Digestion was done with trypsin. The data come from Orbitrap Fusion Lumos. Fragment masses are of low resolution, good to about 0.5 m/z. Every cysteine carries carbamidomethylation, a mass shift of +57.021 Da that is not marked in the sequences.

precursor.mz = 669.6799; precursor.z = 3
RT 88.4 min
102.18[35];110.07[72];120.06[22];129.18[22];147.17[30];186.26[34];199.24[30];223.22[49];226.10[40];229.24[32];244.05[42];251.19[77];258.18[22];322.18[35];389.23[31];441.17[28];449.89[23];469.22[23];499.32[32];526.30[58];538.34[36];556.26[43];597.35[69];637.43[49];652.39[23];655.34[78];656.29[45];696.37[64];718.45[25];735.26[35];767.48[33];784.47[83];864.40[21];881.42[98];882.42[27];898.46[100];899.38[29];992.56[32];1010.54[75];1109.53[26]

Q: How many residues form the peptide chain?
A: 18 amino acid residues.

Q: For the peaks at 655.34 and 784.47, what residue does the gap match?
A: The spacing of 129.13 matches glutamate (E), whose residue mass is 129.04.

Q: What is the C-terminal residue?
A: Lysine, symbol K.

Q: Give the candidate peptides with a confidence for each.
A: HLAFSVENVENAVAHLEK
Confidence: confident

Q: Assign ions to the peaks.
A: 898.46 [b8] | 881.42 [y8] | 784.47 [b7] | 655.34 [b6] | 251.19 [b2] | 1010.54 [y9] | 110.07 [imm H] | 597.35 [y5] | 696.37 [y6] | 526.30 [y4] | 223.22 [a2] | 556.26 [b5] | 322.18 [b3] | 767.48 [y7] | 499.32 [b9 2+] | 389.23 [y3] | 147.17 [y1] | 899.38 [b8 13C] | 882.42 [y8 13C] | 1109.53 [y10] | 449.89 [b8 2+] | 469.22 [b4] | 120.06 [imm F] | 258.18 [y2-H2O] | 129.18 [y1-H2O] | 864.40 [y8-NH3]